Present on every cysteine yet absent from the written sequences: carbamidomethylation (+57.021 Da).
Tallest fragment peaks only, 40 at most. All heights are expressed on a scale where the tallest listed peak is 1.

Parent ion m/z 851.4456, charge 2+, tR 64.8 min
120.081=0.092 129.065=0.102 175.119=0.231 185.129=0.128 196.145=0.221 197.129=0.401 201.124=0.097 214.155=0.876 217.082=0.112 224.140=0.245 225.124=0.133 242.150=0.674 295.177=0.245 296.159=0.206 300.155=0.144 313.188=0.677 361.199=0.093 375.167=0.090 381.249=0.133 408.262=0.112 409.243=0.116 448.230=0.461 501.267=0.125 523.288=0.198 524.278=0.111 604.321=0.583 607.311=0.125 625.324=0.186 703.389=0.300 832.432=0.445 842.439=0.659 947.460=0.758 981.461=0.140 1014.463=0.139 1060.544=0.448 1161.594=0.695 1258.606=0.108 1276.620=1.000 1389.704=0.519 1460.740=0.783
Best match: QLALDTLDEVGVSWR (prob. 0.99)
Precursor mass error: +1.9 ppm
Intensity explained: 86%
Bonds covered: 12 of 14
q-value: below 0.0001
Protein match: Transcriptional regulator LrhA (lrhA, A0A6L9JNX2)
Protein positions: 200-214
Protein's organism: Photorhabdus laumondii
Order taken from the database: Q1-L2, G11-V12
Matched peaks: 175.119 [y1], 185.129 [int. LA], 214.155 [a2], 217.082 [int. DT], 224.140 [b2-H2O], 225.124 [b2-NH3], 242.150 [b2], 295.177 [b3-H2O], 296.159 [b3-NH3], 300.155 [int. ALD], 313.188 [b3], 361.199 [y2], 408.262 [b4-H2O], 409.243 [b4-NH3], 448.230 [y3], 523.288 [b5-H2O], 604.321 [y5], 625.324 [b6-NH3], 703.389 [y6], 832.432 [y7], 842.439 [prec-H2O++], 947.460 [y8], 1060.544 [y9], 1161.594 [y10], 1258.606 [y11-H2O], 1276.620 [y11], 1389.704 [y12], 1460.740 [y13]

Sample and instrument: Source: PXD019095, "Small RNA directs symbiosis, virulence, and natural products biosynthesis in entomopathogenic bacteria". Source species: Photorhabdus laumondii. The protein sample was treated with trypsin for digestion. These spectra were measured on Q Exactive.